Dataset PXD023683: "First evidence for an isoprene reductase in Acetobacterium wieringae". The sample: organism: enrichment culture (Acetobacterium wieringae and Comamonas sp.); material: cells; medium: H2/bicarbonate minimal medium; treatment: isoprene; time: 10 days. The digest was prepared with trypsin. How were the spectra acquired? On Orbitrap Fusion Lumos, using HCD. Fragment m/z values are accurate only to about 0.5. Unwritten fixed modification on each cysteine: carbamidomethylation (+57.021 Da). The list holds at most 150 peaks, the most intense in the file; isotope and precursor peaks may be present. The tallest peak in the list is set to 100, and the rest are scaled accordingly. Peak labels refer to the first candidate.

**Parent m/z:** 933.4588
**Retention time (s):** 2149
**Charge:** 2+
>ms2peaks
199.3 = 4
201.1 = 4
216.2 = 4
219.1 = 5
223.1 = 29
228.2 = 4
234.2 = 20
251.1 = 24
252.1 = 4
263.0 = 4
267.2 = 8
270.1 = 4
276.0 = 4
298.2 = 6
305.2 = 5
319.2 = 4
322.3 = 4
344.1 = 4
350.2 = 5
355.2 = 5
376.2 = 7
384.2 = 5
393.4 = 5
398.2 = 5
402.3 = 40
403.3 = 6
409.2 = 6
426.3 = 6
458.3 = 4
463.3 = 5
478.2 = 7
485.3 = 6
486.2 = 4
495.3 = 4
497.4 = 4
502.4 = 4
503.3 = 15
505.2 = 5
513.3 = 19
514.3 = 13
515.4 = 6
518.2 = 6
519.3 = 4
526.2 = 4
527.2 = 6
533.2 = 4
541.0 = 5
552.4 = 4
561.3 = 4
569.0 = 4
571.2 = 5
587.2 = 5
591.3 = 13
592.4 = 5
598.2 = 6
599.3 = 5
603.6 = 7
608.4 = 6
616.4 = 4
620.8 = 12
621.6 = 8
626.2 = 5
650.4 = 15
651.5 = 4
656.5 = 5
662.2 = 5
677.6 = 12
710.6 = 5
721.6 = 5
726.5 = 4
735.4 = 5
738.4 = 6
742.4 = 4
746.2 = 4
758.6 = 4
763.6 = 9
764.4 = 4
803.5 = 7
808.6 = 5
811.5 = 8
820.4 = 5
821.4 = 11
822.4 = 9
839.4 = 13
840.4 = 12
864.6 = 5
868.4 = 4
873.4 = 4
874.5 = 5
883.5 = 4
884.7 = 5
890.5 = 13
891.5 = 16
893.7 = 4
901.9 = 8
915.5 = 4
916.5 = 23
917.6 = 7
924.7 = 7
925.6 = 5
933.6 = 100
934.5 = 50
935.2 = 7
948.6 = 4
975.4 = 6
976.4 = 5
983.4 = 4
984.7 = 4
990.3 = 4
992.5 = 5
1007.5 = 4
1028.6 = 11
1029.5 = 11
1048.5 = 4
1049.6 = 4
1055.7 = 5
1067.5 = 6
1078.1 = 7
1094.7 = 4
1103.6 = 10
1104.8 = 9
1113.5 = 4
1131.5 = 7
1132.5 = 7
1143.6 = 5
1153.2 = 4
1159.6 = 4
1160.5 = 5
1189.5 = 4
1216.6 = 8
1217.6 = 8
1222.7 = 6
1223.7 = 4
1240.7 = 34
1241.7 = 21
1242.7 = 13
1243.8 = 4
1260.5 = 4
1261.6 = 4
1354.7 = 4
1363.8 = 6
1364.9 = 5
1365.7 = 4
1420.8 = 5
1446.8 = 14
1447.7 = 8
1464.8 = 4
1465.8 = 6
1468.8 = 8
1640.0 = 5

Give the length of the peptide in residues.
16 residues.

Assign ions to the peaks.
234.2 y2 +SK
305.2 y3 +A
402.3 y4 +P
503.3 y5 +T
650.4 y6 +F
763.6 y7 +I
891.5 y8 +Q
1028.6 y9 +H
1143.6 y10 +D
1240.7 y11 +P
620.8 y11^2+
677.6 y12^2+ +L
1468.8 y13 +D
251.1 b2 +SY
398.2 b3 +F
513.3 b4 +D
975.4 b8
1103.6 b9 +Q
1216.6 b10 +I
1363.8 b11 +F
1464.8 b12 +T
216.2 y2-H2O
874.5 y8-NH3
1222.7 y11-H2O
495.3 b4-H2O
608.4 b5-H2O
820.4 b7-H2O
1446.8 b12-H2O
223.1 a2
485.3 a4
924.7 p-H2O^2+
403.3 y4 isotope
651.5 y6 isotope
764.4 y7 isotope
1241.7 y11 isotope
1364.9 b11 isotope

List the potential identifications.
SYFDLPDHQIFTPASK
Certainty: 0.99